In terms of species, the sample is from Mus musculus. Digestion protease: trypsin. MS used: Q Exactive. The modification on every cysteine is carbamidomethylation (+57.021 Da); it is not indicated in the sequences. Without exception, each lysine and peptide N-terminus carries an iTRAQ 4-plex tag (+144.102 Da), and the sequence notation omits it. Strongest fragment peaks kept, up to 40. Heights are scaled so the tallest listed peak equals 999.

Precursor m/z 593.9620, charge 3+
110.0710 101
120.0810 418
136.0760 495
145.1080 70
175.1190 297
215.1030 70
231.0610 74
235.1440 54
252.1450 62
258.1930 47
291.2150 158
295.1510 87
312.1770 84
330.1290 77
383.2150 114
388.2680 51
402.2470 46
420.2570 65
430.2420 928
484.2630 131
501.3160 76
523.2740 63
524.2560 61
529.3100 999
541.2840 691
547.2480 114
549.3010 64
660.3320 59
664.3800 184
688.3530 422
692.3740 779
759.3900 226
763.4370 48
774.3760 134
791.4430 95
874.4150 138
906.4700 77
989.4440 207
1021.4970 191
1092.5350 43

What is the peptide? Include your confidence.
LGDVYVN(+0.98)DAFGTAHR
Certainty: 99%

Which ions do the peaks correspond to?
  175.12 y1+
  312.18 y2+
  383.22 y3+
  484.26 y4+
  541.28 y5+
  688.35 y6+
  759.39 y7+
  874.42 y8+
  989.44 y9+
  258.19 b1+
  430.24 b3+
  529.31 b4+
  692.37 b5+
  791.44 b6+
  906.47 b7+
  1021.50 b8+
  1092.54 b9+
  295.15 y2-NH3+
  523.27 y5-H2O+
  524.26 y5-NH3+
  402.25 a3+
  501.32 a4+
  664.38 a5+
  215.10 internal DV
  231.06 internal N(+0.98)D
  330.13 internal VN(+0.98)D
  110.07 Imm-H
  120.08 Imm-F
  136.08 Imm-Y
  145.11 intact tag

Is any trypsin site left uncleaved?
No missed cleavages.

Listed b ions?
b1, b3, b4, b5, b6, b7, b8 and b9.